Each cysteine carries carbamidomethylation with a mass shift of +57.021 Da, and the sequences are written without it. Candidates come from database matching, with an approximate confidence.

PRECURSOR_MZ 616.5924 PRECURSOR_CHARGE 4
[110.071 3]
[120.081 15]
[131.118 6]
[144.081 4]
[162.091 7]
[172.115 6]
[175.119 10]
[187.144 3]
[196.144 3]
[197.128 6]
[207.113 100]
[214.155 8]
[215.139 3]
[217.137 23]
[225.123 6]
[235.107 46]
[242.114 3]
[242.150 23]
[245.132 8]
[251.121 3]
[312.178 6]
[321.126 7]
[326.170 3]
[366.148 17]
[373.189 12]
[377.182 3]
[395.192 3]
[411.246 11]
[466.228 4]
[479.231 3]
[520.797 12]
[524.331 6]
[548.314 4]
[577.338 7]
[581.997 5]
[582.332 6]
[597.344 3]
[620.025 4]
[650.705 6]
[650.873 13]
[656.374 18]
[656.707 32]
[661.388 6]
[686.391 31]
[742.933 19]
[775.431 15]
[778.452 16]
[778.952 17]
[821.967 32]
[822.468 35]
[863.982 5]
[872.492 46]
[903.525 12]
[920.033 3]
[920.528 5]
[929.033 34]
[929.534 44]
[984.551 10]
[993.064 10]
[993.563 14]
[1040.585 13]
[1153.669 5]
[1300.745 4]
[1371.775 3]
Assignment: SFMLQLTSAIAFLHKNHIVHR
Posterior probability: 0.99
PTMs: none | Elemental formula: C113H179N33O27S | Share of listed intensity explained: 86% | Protein: Serine/threonine-protein kinase 35 (STK35, Q8TDR2) | Location: 339-359 | Measured neutral mass: 2462.340 Da
Ions assigned:
m/z 175.119: y1
m/z 312.178: y2
m/z 411.246: y3
m/z 524.331: y4
m/z 661.388: y5
m/z 775.431: y6
m/z 903.525: y7
m/z 1040.585: y8
m/z 520.797: y8²⁺
m/z 1153.669: y9
m/z 577.338: y9²⁺
m/z 1300.745: y10
m/z 650.873: y10²⁺
m/z 1371.775: y11
m/z 686.391: y11²⁺
m/z 742.933: y12²⁺
m/z 778.452: y13²⁺
m/z 821.967: y14²⁺
m/z 548.314: y14³⁺
m/z 872.492: y15²⁺
m/z 581.997: y15³⁺
m/z 929.033: y16²⁺
m/z 993.064: y17²⁺
m/z 235.107: b2
m/z 366.148: b3
m/z 479.231: b4
m/z 863.982: y15-NH3²⁺
m/z 920.033: y16-H2O²⁺
m/z 920.528: y16-NH3²⁺
m/z 984.551: y17-NH3²⁺
m/z 207.113: a2
m/z 187.144: internal-LT-CO
m/z 197.128: internal-LT-H2O
m/z 214.155: internal-LQ-CO
m/z 215.139: internal-LT
m/z 217.137: internal-ML-CO
m/z 242.150: internal-LQ
m/z 245.132: internal-ML
m/z 373.189: internal-MLQ
m/z 110.071: imm H
m/z 120.081: imm F
m/z 582.332: y15³⁺ iso1
m/z 778.952: y13²⁺ iso1
m/z 822.468: y14²⁺ iso1
m/z 929.534: y16²⁺ iso1
m/z 993.563: y17²⁺ iso1

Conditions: The specimen is from Homo sapiens. Protease for the digest: trypsin. These are HCD spectra.